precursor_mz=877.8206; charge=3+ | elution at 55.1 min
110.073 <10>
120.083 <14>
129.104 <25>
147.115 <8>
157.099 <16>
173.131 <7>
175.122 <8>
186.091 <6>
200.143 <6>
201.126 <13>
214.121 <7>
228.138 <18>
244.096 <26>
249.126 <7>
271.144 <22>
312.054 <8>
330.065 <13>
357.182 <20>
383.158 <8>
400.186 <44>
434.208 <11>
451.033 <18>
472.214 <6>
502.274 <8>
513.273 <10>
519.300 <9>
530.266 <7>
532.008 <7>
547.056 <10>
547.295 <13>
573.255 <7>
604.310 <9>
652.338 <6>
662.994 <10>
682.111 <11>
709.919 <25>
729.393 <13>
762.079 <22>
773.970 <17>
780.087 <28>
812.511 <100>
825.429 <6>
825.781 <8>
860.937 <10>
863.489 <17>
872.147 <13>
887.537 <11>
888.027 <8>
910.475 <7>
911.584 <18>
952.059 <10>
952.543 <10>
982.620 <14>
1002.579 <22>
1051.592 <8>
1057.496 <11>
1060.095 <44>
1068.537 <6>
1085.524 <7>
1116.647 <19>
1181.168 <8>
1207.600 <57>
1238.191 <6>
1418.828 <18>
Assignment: (carb)-LNELDTENIKPTTHAVPLTNVLR
Confidence: 80%
Measured neutral mass: 2630.440 Da
Peak labels:
110.07 H immonium
129.10 a(1)
157.10 b(1)
175.12 y(1)
200.14 NI-CO internal
214.12 NV internal
228.14 NI internal
244.10 NE internal
271.14 b(2)
357.18 NEL internal
383.16 b(3)-NH3
400.19 b(3)
513.27 b(4)
709.92 y(13)^2
773.97 y(14)^2
812.51 y(7)
825.43 b(14)^2
860.94 b(15)^2
872.15 precursor-NH3^3
887.54 y(16)^2
910.48 b(16)^2
911.58 y(8)
952.06 y(17)^2
982.62 y(9)
1002.58 y(18)^2
1051.59 y(19)-NH3^2
1060.10 y(19)^2
1085.52 b(9)
1116.65 y(20)^2
1181.17 y(21)^2
1238.19 y(22)^2
1418.83 y(13)

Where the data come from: Experimental condition: material: bacterial cells; medium: meat simulation medium; time: exponential growth phase. Enzyme used for proteolysis: trypsin. MS2 spectra: HCD, acquired on Q Exactive HF-X.